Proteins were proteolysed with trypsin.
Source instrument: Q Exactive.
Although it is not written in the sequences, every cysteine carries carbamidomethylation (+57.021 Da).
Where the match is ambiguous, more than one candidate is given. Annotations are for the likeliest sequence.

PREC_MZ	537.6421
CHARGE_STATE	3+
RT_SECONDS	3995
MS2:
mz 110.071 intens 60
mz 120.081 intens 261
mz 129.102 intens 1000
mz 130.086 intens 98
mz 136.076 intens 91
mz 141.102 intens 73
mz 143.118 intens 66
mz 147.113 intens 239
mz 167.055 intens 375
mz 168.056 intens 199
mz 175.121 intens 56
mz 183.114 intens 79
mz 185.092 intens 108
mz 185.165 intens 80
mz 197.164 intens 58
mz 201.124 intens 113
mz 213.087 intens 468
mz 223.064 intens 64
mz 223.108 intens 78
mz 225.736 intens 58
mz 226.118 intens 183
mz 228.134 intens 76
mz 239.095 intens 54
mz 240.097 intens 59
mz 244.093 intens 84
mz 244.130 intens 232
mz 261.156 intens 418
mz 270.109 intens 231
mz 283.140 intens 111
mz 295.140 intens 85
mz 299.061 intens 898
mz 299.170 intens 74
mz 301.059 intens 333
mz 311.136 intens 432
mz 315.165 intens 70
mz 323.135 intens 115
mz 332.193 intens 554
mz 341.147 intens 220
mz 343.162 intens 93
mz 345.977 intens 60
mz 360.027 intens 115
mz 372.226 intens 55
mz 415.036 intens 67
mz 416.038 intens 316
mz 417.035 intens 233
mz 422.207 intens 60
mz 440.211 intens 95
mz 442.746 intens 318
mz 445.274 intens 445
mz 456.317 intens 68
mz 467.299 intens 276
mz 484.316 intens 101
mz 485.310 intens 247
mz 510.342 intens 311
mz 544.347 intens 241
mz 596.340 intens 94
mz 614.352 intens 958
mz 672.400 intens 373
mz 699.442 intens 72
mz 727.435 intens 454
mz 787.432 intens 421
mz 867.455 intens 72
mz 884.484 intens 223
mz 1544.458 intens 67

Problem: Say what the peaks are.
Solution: 129.102 -> y1-H2O, 130.086 -> y1-NH3, 147.113 -> y1, 185.092 -> internal-PD-CO, 213.087 -> internal-PD, 226.118 -> b3-H2O, 228.134 -> internal-GAV, 244.093 -> internal-DGA, 244.130 -> b3, 261.156 -> y2, 270.109 -> internal-PDG, 299.170 -> internal-IAN, 315.165 -> y3-NH3, 332.193 -> y3, 341.147 -> internal-PDGA, 343.162 -> internal-DGAV, 372.226 -> b4, 440.211 -> internal-PDGAV, 442.746 -> y9^2+, 445.274 -> y4, 467.299 -> b5-H2O, 484.316 -> internal-KLEI, 485.310 -> b5, 544.347 -> y5, 596.340 -> b6-H2O, 614.352 -> b6, 672.400 -> y7, 699.442 -> a7, 727.435 -> b7, 787.432 -> y8, 867.455 -> y9-NH3, 884.484 -> y9

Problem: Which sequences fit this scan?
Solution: SGVKLEIPDGAVIANK
P(correct): 99%
Lower-ranked matches: -

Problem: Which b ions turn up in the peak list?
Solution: b3, b4, b5, b6 and b7.

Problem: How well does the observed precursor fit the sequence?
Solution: With a calculated m/z of 537.6419, the error comes to +0.3 ppm.